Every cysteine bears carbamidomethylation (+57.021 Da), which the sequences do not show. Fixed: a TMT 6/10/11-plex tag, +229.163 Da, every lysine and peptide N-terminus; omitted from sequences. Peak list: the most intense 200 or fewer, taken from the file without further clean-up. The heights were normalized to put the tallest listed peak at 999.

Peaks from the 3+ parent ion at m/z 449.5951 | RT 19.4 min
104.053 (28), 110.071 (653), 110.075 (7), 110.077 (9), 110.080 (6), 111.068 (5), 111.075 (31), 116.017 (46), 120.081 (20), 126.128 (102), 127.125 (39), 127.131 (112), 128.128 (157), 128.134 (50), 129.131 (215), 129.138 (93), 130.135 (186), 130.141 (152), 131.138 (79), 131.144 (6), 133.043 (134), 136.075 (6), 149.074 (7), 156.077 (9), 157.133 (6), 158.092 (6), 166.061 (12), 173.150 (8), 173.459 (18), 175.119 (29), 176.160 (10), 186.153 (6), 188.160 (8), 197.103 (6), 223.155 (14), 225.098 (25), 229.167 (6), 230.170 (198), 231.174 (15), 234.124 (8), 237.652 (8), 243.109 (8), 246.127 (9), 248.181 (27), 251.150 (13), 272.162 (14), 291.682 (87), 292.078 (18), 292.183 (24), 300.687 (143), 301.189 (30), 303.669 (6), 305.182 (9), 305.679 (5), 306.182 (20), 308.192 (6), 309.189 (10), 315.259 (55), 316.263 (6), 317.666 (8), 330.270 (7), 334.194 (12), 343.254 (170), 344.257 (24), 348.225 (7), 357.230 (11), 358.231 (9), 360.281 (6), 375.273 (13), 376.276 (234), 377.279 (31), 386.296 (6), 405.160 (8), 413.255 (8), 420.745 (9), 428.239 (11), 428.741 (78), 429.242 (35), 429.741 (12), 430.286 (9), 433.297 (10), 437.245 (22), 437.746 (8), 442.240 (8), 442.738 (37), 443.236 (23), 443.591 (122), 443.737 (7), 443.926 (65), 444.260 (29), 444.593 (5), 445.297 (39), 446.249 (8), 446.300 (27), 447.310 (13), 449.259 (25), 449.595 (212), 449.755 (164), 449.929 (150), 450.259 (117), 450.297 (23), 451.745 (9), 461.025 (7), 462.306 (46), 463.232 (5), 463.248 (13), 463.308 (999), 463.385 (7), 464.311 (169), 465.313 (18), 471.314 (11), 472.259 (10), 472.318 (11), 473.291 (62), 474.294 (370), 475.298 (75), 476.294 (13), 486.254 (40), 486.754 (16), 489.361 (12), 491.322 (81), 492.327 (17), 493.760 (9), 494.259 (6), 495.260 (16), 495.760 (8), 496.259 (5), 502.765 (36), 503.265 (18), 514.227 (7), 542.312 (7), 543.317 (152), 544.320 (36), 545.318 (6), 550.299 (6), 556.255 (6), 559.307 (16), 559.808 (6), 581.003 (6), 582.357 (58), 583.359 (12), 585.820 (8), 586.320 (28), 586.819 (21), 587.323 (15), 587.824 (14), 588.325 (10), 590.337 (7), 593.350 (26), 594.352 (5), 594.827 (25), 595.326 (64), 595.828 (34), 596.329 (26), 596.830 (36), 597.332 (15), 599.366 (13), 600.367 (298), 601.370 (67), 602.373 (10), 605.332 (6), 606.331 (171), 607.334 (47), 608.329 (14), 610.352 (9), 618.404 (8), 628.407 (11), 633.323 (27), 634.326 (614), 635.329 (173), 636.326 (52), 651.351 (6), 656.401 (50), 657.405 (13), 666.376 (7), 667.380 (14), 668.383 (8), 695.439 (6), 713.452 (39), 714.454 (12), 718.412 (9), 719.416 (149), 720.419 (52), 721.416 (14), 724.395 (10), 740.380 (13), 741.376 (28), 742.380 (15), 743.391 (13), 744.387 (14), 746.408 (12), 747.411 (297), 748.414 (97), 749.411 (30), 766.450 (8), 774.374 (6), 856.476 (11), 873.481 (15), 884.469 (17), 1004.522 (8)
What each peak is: [(104.053, "immonium M"), (110.071, "immonium H"), (126.128, "reporter ion"), (127.125, "reporter ion"), (127.131, "reporter ion"), (128.128, "reporter ion"), (128.134, "reporter ion"), (129.131, "reporter ion"), (129.138, "reporter ion"), (130.135, "reporter ion"), (130.141, "reporter ion"), (131.138, "reporter ion"), (131.144, "reporter ion"), (133.043, "immonium C(cam)"), (197.103, "int(HS-28)"), (223.155, "y2-18^2"), (225.098, "int(HS)"), (230.170, "tag ion"), (231.174, "tag ion M+1"), (251.150, "int(LH)"), (291.682, "y3-18^2"), (292.078, "int(MC)"), (292.183, "y3-18^2 M+1"), (300.687, "y3^2"), (301.189, "y3^2 M+1"), (315.259, "a1"), (316.263, "a1 M+1"), (343.254, "b1"), (344.257, "b1 M+1"), (348.225, "y4-18^2"), (357.230, "y4^2"), (376.276, "y1"), (377.279, "y1 M+1"), (405.160, "int(MCL)"), (428.239, "y5-18^2"), (437.245, "y5^2"), (437.746, "y5^2 M+1"), (442.738, "b5^2"), (443.236, "b5^2 M+1"), (443.591, "precursor-18^3"), (443.737, "b5^2 M+2"), (443.926, "precursor-18^3 M+1"), (444.260, "precursor-18^3 M+2"), (444.593, "precursor-18^3 M+3"), (445.297, "y2-18"), (449.595, "precursor^3"), (449.929, "precursor^3 M+1"), (450.259, "precursor^3 M+2"), (463.308, "y2"), (464.311, "y2 M+1"), (465.313, "y2 M+2"), (474.294, "b2"), (475.298, "b2 M+1"), (486.254, "b6^2"), (486.754, "b6^2 M+1"), (493.760, "y6-18^2"), (494.259, "y6-18^2 M+1"), (502.765, "y6^2"), (503.265, "y6^2 M+1"), (582.357, "y3-18"), (583.359, "y3-18 M+1"), (600.367, "y3"), (601.370, "y3 M+1"), (602.373, "y3 M+2"), (606.331, "a3"), (607.334, "a3 M+1"), (634.326, "b3"), (635.329, "b3 M+1"), (695.439, "y4-18"), (713.452, "y4"), (714.454, "y4 M+1"), (719.416, "a4"), (720.419, "a4 M+1"), (721.416, "a4 M+2"), (747.411, "b4"), (748.414, "b4 M+1"), (749.411, "b4 M+2"), (856.476, "a5"), (873.481, "y5"), (884.469, "b5"), (1004.522, "y6")]
Call: IMCLHSK
Probability correct: 0.99
Next best: -
Mods: only the fixed ones
Mass error: +1.4 ppm
Share of listed intensity explained: 79%
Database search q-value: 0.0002
Species: Homo sapiens
Neutral mass: 1345.763 Da
Stretches of unproven order: none

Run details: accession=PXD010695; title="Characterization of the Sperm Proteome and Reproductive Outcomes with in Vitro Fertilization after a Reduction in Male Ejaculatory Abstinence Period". Sample origin: Homo sapiens. Conditions of this sample: material: sperm from semen; clinical group: normal. Cleaved with trypsin. Note that the data were acquired on Orbitrap Fusion with HCD fragmentation.